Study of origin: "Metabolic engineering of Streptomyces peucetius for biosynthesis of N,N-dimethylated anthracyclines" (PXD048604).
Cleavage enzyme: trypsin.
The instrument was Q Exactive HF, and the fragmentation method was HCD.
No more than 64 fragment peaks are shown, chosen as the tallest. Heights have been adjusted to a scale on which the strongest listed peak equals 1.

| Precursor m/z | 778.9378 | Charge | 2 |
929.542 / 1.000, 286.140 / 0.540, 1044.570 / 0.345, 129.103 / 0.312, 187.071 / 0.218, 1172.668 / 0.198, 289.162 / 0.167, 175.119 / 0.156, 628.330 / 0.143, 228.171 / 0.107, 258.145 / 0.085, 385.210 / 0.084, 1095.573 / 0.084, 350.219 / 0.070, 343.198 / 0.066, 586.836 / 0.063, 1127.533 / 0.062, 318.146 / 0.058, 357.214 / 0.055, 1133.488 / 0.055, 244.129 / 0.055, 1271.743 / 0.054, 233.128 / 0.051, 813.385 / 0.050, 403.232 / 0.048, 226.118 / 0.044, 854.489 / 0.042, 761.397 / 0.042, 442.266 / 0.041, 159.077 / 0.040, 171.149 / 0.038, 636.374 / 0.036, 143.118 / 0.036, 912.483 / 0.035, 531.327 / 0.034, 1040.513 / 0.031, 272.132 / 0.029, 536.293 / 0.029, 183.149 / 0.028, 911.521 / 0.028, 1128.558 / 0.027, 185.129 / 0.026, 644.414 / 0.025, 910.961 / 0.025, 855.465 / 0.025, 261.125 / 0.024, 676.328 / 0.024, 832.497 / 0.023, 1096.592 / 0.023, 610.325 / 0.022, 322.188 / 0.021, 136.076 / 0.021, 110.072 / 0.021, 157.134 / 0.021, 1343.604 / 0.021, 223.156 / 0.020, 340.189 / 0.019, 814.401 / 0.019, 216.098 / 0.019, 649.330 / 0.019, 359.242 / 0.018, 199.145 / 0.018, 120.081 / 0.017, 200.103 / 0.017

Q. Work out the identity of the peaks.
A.
y1 +R	175.119
y3 +AI	359.242
y5 +AT	531.327
y6 +I	644.414
y8 +ST	832.497
y9 +P	929.542
y10 +D	1044.570
y11 +K	1172.668
y11++	586.836
y12 +V	1271.743
y12++	636.374
b2 +GE	187.071
b3 +V	286.140
b4 +V	385.210
b6 +KD	628.330
y9-H2O	911.521
b6-H2O	610.325
a2	159.077
a3	258.145
a4	357.214
int. IA-CO	157.134
int. VV-CO	171.149
int. IA	185.129
int. VV	199.145
int. VK	228.171
int. KD	244.129
int. VKD	343.198
int. VVKD	442.266

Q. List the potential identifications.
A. GEVVKDPSTIATAIR
Conf.: confident, 99%

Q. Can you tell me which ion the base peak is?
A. m/z 929.542 is y9: the last 9 residues (PSTIATAIR), charge 1+.

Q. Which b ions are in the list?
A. b2, b3, b4 and b6.

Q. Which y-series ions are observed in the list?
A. y1, y3, y5, y6, y8, y9, y10, y11 and y12.